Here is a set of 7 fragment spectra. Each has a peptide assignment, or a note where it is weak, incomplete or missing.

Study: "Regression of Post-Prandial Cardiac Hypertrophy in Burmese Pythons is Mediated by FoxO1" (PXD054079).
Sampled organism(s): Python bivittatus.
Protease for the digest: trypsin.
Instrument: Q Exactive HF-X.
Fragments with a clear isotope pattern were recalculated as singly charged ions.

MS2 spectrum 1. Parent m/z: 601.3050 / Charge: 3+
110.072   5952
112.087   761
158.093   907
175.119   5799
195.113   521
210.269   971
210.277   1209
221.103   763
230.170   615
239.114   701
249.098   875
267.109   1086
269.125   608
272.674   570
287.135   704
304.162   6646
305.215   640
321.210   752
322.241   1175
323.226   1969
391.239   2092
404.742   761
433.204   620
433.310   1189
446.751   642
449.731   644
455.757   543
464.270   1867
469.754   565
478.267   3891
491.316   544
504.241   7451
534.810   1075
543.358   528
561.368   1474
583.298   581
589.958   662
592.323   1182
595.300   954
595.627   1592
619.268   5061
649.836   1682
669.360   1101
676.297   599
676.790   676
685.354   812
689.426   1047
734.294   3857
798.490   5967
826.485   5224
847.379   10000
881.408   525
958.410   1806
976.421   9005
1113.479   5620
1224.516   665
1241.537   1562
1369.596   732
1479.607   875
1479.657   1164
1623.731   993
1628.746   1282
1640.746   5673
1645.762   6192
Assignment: [+304.2071]-KQQHELDDAEER (secure, 99%)
Observed mass: 1800.893 Da
Assigned peaks: 847.379 y(7); 976.421 y(8); 504.241 y(4); 304.162 y(2); 798.490 a(4); 110.072 imm H; 175.119 y(1); 1113.479 y(9); 826.485 b(4); 619.268 y(5); 478.267 b(5)^2; 734.294 y(6); 958.410 y(8)-H2O; 649.836 b(8)^2; 595.627 precursor-NH3^3; 1241.537 y(10); 561.368 b(2); 433.310 b(1); 592.323 b(7)^2; 267.109 HE internal; 534.810 b(6)^2; 689.426 b(3); 595.300 precursor-H2O^3; 158.093 y(1)-NH3; 249.098 HE-H2O internal; 685.354 b(9)^2; 404.742 b(4)-H2O^2; 112.087 imm R-NH3; 1369.596 y(11); 287.135 y(2)-NH3; 239.114 HE-CO internal; 676.790 y(11)-NH3^2; 1224.516 y(10)-NH3; 305.215 whole tag; 433.204 y(3); 676.297 y(11)-H2O^2; 272.674 b(2)-NH3^2; 469.754 b(5)-NH3^2; 543.358 b(2)-H2O

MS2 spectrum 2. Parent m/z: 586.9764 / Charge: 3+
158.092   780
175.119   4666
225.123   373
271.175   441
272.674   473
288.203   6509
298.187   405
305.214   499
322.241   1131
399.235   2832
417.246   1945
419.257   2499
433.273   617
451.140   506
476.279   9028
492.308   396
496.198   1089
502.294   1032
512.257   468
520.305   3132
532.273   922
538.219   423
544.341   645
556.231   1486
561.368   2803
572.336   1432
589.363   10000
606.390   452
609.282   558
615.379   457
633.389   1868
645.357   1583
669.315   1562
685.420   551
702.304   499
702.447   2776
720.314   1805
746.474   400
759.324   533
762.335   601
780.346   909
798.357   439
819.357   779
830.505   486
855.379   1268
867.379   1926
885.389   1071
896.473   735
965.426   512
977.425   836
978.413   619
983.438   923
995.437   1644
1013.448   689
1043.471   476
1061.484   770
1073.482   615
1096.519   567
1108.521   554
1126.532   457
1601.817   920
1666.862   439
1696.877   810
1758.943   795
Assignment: [+304.2071]-NTLLQSELDELR plus an aluminium ion in place of three protons (+23.958 Da), site not determined (probable, 90%)
Observed mass: 1757.907 Da
Assigned peaks: 288.203 y(2); 175.119 y(1); 520.305 b(2); 399.235 y(3)-H2O; 419.257 b(1); 417.246 y(3); 867.379 y(7)-H2O; 633.389 b(3); 995.437 y(8)-H2O; 669.315 y(5); 556.231 y(4); 885.389 y(7); 502.294 b(2)-H2O; 780.346 y(6)-H2O; 158.092 y(1)-NH3; 1013.448 y(8); 1108.521 y(9)-H2O; 305.214 whole tag; 1126.532 y(9); 615.379 b(3)-H2O; 271.175 y(2)-NH3; 798.357 y(6); 538.219 y(4)-H2O; 746.474 b(4); 492.308 a(2)

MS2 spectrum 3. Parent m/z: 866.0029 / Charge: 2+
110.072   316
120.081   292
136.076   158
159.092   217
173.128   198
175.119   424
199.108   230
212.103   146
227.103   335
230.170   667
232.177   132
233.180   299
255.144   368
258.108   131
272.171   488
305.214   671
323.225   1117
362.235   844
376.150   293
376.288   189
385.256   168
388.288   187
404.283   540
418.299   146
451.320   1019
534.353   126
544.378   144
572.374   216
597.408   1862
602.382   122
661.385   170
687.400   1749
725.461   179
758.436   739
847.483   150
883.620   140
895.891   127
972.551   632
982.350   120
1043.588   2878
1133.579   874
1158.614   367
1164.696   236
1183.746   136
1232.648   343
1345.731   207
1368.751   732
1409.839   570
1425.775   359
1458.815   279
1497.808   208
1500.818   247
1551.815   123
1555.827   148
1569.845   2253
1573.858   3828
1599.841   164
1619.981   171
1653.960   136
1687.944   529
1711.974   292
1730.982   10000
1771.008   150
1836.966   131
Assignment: [+304.2071]-GPLDAPYDVILPR via the M+1 peak (probable, 90%)
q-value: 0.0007 | Observed mass: 1729.991 Da (M+1 peak)
Assigned peaks: 1043.588 y(9); 597.408 y(5); 687.400 b(4); 1133.579 b(8); 362.235 b(1); 758.436 b(5); 1368.751 y(12); 305.214 whole tag; 972.551 y(8); 272.171 y(2); 175.119 y(1); 255.144 y(2)-NH3; 1158.614 y(10); 1232.648 b(9); 376.150 PYD internal; 1458.815 b(11); 572.374 b(3); 1345.731 b(10); 385.256 y(3); 136.076 imm Y; 544.378 a(3)

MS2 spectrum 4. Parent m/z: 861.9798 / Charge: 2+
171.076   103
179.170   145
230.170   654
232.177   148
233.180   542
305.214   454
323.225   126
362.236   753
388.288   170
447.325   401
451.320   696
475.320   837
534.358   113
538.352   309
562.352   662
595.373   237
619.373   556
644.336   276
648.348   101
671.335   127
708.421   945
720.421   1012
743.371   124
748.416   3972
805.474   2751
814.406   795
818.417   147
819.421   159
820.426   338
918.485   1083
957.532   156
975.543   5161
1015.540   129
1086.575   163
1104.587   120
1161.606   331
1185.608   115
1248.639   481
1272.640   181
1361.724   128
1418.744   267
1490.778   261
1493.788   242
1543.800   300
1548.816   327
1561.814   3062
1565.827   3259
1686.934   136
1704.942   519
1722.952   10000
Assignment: [+304.2071]-GLSGEP[+15.9949]GPP[+15.9949]GSK[+304.2071] (favoured, 75%)
Observed mass: 1721.945 Da
Assigned peaks: 1722.952 precursor; 975.543 y(7); 748.416 b(5); 805.474 y(5); 918.485 b(7); 720.421 a(5); 708.421 y(4); 475.320 b(2); 362.236 b(1); 451.320 y(1); 562.352 b(3); 619.373 b(4); 1248.639 y(10); 305.214 whole tag; 447.325 a(2); 1161.606 y(9); 538.352 y(2); 595.373 y(3); 1272.640 b(11); 1086.575 y(8)-H2O; 957.532 y(7)-H2O; 1015.540 b(8); 1361.724 y(11); 1104.587 y(8); 1185.608 b(10); 534.358 a(3); 171.076 P[+15.9949]G internal

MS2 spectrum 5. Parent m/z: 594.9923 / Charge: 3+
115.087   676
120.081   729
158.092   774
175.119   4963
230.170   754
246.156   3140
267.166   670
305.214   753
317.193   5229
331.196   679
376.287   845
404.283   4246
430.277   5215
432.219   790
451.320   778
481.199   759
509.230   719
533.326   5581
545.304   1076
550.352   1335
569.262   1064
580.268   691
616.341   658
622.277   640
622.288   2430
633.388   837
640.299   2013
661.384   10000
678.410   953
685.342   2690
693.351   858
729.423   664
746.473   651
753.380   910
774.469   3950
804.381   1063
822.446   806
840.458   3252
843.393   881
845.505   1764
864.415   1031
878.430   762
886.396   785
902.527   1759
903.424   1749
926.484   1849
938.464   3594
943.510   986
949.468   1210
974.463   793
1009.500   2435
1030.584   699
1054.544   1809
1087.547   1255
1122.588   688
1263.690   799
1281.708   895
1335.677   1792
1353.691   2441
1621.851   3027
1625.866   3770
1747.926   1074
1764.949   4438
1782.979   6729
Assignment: [+304.2071]-VEQLAGQLADLAAR + an aluminium ion in place of three protons (+23.958 Da) (site open) (probable, 90%)
Observed mass: 1781.955 Da
Assigned peaks: 661.384 b(3); 533.326 b(2); 317.193 y(3); 430.277 y(4); 175.119 y(1); 404.283 b(1); 774.469 b(4); 938.464 y(9); 246.156 y(2); 1353.691 b(10); 1009.500 y(10); 622.288 y(6)-H2O; 640.299 y(6); 1335.677 b(10)-H2O; 845.505 b(5); 902.527 b(6); 569.262 y(5); 864.415 y(8)-NH3; 753.380 y(7); 376.287 a(1); 633.388 a(3); 432.219 y(8)-H2O^2; 158.092 y(1)-NH3; 305.214 whole tag; 1030.584 b(7); 1122.588 y(11); 746.473 a(4)

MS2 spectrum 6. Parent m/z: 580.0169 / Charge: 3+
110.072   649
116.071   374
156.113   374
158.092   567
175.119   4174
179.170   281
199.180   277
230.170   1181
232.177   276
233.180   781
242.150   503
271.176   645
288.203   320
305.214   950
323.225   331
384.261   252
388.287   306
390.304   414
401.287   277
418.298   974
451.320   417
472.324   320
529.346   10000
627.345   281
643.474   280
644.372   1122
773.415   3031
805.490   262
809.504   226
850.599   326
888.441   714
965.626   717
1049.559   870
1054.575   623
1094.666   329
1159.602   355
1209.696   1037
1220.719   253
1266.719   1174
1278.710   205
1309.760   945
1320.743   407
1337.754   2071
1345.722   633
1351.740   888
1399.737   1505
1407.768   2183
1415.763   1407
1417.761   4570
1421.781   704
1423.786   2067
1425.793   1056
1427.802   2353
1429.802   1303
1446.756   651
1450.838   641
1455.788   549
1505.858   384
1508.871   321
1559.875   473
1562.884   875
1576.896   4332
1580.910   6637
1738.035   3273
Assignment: [+304.2071]-LK[+304.2071]DEN[+0.9840]GALIR (secure, 99%)
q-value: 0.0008 | Observed mass: 1737.029 Da
Assigned peaks: 529.346 y(5); 175.119 y(1); 1738.035 precursor; 773.415 y(7); 1337.754 b(7); 1266.719 b(6); 644.372 y(6); 1209.696 b(5); 418.298 b(1); 305.214 whole tag; 1309.760 a(7); 965.626 b(3); 888.441 y(8); 271.176 y(2)-NH3; 1450.838 b(8); 158.092 y(1)-NH3; 242.150 GAL internal; 390.304 a(1); 1320.743 y(9); 1094.666 b(4); 850.599 b(2); 472.324 y(4); 288.203 y(2); 627.345 y(6)-NH3; 401.287 y(3); 384.261 y(3)-NH3

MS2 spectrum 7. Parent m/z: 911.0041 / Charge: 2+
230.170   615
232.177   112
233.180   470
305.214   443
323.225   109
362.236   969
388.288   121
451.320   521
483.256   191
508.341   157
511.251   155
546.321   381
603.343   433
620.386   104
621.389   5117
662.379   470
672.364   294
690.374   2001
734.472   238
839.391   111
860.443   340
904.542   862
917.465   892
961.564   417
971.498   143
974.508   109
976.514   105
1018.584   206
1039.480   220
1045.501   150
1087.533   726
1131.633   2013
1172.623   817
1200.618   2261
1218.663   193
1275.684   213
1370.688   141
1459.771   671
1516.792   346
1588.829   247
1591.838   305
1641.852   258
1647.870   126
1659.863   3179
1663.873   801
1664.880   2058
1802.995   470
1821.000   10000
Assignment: [+304.2071]-GPSGSP[+15.9949]GGP[+15.9949]GLP[+15.9949]GK[+304.2071] (favoured, 75%)
Observed mass: 1819.994 Da
Assigned peaks: 1821.000 precursor; 621.389 y(3); 1200.618 b(11); 1131.633 y(9); 690.374 b(5); 362.236 b(1); 917.465 b(8); 904.542 y(6); 1172.623 a(11); 1087.533 b(10); 1459.771 y(13); 451.320 y(1); 662.379 a(5); 305.214 whole tag; 603.343 b(4); 961.564 y(7); 546.321 b(3); 860.443 b(7); 672.364 b(5)-H2O; 734.472 y(4); 1275.684 y(11); 1018.584 y(8); 1218.663 y(10); 508.341 y(2); 511.251 P[+15.9949]GGP[+15.9949]GL internal; 1370.688 b(13)